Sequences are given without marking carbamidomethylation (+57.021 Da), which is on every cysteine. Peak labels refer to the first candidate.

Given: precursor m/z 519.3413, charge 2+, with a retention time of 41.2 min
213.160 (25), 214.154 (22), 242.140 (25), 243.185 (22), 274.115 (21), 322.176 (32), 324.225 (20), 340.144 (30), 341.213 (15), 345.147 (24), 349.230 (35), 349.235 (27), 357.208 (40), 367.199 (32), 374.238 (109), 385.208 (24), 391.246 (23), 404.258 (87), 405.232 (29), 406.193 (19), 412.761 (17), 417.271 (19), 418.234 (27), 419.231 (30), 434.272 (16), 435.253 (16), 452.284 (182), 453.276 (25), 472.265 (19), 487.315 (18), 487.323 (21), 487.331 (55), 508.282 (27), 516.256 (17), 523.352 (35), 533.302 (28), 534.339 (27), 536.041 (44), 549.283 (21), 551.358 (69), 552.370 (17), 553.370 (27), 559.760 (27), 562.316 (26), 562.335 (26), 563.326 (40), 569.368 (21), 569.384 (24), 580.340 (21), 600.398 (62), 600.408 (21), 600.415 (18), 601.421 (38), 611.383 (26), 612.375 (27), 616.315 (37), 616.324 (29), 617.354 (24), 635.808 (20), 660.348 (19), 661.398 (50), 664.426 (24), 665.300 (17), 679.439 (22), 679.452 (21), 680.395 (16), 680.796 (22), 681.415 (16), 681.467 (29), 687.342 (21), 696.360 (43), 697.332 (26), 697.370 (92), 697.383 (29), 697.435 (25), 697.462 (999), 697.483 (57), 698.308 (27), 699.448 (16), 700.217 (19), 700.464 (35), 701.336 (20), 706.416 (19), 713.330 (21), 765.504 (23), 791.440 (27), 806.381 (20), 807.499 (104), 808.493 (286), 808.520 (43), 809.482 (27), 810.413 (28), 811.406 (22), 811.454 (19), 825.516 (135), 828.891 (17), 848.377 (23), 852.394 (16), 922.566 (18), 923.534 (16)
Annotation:
  374.238 y3+ +QVK
  487.323 y4+ +I
  600.408 y5+ +I
  697.462 y6+ +P
  349.235 y6++
  825.516 y7+ +Q
  213.160 b2+ +VL
  341.213 b3+ +Q
  551.358 b5+ +PI
  664.426 b6+ +I
  357.208 y3-NH3+
  808.493 y7-NH3+
  534.339 b5-NH3+
  324.225 int(PII)
  452.284 int(LQPI)
Sequence: VLQPIIQVK (0.98)
Mods: none; Elemental formula: C49H88N12O12; Mass error: +3.4 ppm; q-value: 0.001; From protein: ABC transporter ATP-binding protein (NEF87_001202, A0ABY6HR97); Neutral mass: 1036.668 Da

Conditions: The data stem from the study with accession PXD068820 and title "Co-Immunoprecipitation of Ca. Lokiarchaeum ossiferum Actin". Origin (species): Candidatus Lokiarchaeum ossiferum. Sample details: material: formaldehyde-crosslinked cell lysate; treatment: IgG beads (control); extract: immunoprecipitation, on-bead digest. Digestion of the proteins employed trypsin. Acquisition was done on timsTOF HT.